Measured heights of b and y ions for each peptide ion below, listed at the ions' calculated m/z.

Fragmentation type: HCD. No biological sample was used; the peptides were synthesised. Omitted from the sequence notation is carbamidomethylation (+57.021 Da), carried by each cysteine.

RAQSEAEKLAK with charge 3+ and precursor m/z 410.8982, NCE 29
147.113	91	y1
218.150	24	y2
228.146	27	b2
330.208	44	y6++
331.234	44	y3
356.204	100	b3
443.236	88	b4
459.329	41	y4
507.272	39	b9++
542.791	55	b10++
572.279	100	b5
588.372	54	y5
643.316	32	b6
659.409	93	y6
772.358	47	b7
900.453	19	b8

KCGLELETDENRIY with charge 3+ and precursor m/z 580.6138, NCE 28
182.081	100	y1
289.133	4	b2
295.165	47	y2
351.186	9	b6++
405.193	4	y6++
415.707	9	b7++
451.266	6	y3
455.717	9	y7++
459.238	8	b4
466.231	9	b8++
565.309	24	y4
588.281	54	b5
694.352	35	y5
701.365	39	b6
723.338	33	b12++
779.880	23	b13++
809.379	36	y6
830.408	29	b7
910.427	41	y7
1039.469	7	y8
1046.482	5	b9

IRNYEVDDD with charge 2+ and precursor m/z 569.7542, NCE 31
134.045	23	y1
249.072	45	y2
270.192	6	b2
338.674	14	b5++
364.099	14	y3
384.235	5	b3
388.208	3	b6++
445.722	4	b7++
463.167	4	y4
547.299	16	b4
676.341	100	b5
775.410	50	b6
890.437	51	b7
1005.464	16	b8

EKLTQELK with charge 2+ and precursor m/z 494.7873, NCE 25
147.113	25	y1
258.145	13	b2
260.197	20	y2
371.229	15	b3
389.239	10	y3
430.266	23	y7++
517.298	15	y4
618.346	60	y5
729.378	3	b6
731.430	100	y6
842.462	12	b7

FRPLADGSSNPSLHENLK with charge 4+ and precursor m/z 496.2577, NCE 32
147.113	28	y1
260.197	6	y2
293.179	20	b5++
304.177	31	b2
313.175	3	y8+++
320.674	5	y5++
350.692	9	b6++
351.189	5	y9+++
374.240	8	y3
377.216	6	y6++
379.203	8	b7++
380.200	6	y10+++
401.230	3	b3
420.732	9	y7++
466.235	6	b9++
469.259	100	y8++
503.282	12	y4
514.314	78	b4
523.257	3	b10++
526.280	17	y9++
569.796	18	y10++
585.351	43	b5
613.312	11	y11++
640.341	29	y5
641.823	22	y12++
699.336	12	y13++
700.378	20	b6
734.855	2	y14++
753.425	14	y6
757.399	18	b7
791.397	9	y15++
840.457	14	y7
937.510	63	y8
1051.553	5	y9

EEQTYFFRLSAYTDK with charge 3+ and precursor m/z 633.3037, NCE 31
147.113	18	y1
259.092	9	b2
262.140	17	y2
363.187	14	y3
387.151	2	b3
477.256	13	y8++
526.251	8	y4
550.790	38	y9++
597.288	8	y5
624.325	100	y10++
684.320	8	y6
705.856	70	y11++
756.380	76	y12++
797.404	4	y7
820.409	36	y13++
884.931	4	y14++
1100.573	2	y9
1247.642	2	y10

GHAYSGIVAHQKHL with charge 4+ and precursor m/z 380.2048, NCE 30
132.102	8	y1
195.088	51	b2
258.614	1	b5++
266.125	77	b3
269.161	41	y2
278.164	4	y7+++
331.690	55	y5++
367.209	61	y6++
397.256	9	y3
416.743	100	y7++
429.188	18	b4
473.285	10	y8++
501.796	16	y9++
516.220	4	b5
525.314	15	y4
573.242	49	b6
662.373	16	y5
686.326	5	b7
733.410	17	y6
832.479	5	y7

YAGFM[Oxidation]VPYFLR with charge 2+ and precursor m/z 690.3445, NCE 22
175.119	6	y1
235.108	18	b2
288.203	5	y2
292.129	10	b3
435.271	4	y3
439.198	9	b4
471.249	8	y7++
544.784	9	y8++
573.294	23	y9++
586.233	12	b5
598.335	2	y4
608.813	19	y10++
685.301	29	b6
695.388	100	y5
794.456	28	y6
941.491	34	y7
945.417	2	b8
1088.560	5	y8
1092.486	2	b9
1145.581	29	y9
1205.570	3	b10
1216.618	3	y10

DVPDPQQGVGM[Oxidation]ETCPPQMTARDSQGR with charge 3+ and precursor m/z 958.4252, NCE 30
175.119	5	y1
215.103	14	b2
395.202	2	y7++
445.726	5	y8++
447.231	31	y4
623.802	5	y11++
672.328	64	y12++
752.343	17	y13++
780.352	5	b7
802.867	31	y14++
837.374	7	b8
867.388	26	y15++
936.442	7	b9
940.906	12	y16++
969.417	100	y17++
1018.951	21	y18++
1047.462	98	y19++
1111.491	45	y20++
1175.520	7	y21++
1224.047	67	y22++
1281.560	10	y23++
1321.568	5	b24++
1330.087	21	y24++

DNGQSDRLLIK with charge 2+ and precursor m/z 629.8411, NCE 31
147.113	77	y1
230.077	25	b2
260.197	52	y2
287.099	11	b3
373.281	3	y3
387.162	8	b7++
415.157	5	b4
443.704	10	b8++
500.246	8	b9++
515.306	25	y9++
572.328	50	y10++
642.466	22	y5
757.493	11	y6
773.317	14	b7
844.525	43	y7
886.401	38	b8
999.485	100	b9
1029.605	33	y9
1112.569	58	b10

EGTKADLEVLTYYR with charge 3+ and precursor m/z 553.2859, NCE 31
175.119	8	y1
187.071	2	b2
338.182	12	y2
416.214	1	b4
487.251	2	b5
501.246	31	y3
602.293	100	y4
715.362	64	b7
814.446	19	y6
844.405	31	b8
943.473	21	b9